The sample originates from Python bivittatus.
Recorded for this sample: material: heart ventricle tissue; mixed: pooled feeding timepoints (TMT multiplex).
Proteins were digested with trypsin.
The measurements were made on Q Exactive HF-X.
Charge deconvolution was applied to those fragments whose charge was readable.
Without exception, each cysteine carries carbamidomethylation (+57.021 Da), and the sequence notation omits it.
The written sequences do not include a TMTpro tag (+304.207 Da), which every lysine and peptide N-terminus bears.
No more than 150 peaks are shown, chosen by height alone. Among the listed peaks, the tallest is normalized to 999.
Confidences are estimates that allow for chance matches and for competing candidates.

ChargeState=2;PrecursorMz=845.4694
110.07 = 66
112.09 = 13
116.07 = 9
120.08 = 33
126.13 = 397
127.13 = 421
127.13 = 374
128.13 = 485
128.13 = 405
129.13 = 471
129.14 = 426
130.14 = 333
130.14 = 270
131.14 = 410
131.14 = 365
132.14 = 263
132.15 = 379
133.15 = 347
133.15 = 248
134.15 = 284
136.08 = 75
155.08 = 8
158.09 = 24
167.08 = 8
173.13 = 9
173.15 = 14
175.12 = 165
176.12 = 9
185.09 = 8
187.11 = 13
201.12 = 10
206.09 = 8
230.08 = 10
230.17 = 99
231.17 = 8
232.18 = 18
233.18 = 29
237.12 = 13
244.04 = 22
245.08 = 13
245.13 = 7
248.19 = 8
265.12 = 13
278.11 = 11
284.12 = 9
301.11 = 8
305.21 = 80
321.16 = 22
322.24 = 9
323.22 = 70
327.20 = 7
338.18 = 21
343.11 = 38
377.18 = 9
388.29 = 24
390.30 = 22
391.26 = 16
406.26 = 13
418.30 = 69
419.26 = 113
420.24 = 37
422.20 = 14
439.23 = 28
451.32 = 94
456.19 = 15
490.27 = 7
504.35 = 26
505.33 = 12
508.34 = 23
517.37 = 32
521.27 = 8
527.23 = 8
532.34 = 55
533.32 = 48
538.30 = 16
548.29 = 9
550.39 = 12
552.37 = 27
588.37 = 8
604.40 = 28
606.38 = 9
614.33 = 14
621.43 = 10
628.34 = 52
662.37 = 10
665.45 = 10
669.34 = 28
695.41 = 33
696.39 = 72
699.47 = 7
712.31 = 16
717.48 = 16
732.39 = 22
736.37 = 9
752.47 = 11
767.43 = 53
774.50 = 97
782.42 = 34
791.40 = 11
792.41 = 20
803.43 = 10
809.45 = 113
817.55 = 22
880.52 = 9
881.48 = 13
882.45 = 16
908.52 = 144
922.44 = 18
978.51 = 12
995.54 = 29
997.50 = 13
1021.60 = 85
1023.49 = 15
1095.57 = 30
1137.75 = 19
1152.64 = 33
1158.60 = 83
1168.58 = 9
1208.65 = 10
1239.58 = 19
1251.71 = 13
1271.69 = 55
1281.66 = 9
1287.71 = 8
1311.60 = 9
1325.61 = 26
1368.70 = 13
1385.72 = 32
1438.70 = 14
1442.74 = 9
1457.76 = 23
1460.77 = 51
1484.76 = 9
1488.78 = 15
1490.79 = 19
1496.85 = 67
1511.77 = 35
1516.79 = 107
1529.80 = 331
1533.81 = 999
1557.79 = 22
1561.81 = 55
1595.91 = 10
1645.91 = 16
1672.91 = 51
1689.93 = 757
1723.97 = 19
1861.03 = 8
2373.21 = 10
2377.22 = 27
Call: NIYNVLMVTYR (almost certain, 99%)
Modified residues: only the fixed ones | Formula: C71[13C]7H125N17[15N]2O20S | Calculated mass: 1688.9245 Da | Backbone bonds with an ion: 10 of 10 | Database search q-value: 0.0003 | From protein: Endonuclease domain-containing 1 protein (ENDOD1, A0A9F2R5K4) | Position in protein: 392-402 | Observed mass: 1688.924 Da
Marked peaks:
- 112.09: immonium R-NH3
- 126.13: reporter
- 127.13: reporter
- 127.13: reporter
- 128.13: reporter
- 128.13: reporter
- 129.13: reporter
- 129.14: reporter
- 130.14: reporter
- 130.14: reporter
- 131.14: reporter
- 131.14: reporter
- 132.14: reporter
- 132.15: reporter
- 133.15: reporter
- 133.15: reporter
- 134.15: reporter
- 136.08: immonium Y
- 158.09: y1-NH3+
- 175.12: y1+
- 176.12: y1+ isotope
- 305.21: tag ion
- 321.16: y2-NH3+
- 327.20: int(NVL)
- 338.18: y2+
- 377.18: int(YNV)
- 391.26: a1+
- 419.26: b1+
- 422.20: y3-NH3+
- 439.23: y3+
- 490.27: int(IYNV)
- 504.35: a2+
- 521.27: y4-NH3+
- 532.34: b2+
- 538.30: y4+
- 669.34: y5+
- 695.41: b3+
- 782.42: y6+
- 809.45: b4+
- 880.52: a5+
- 881.48: y7+
- 908.52: b5+
- 978.51: y8-NH3+
- 995.54: y8+
- 1021.60: b6+
- 1152.64: b7+
- 1158.60: y9+
- 1251.71: b8+
- 1271.69: y10+
- 1689.93: precursor+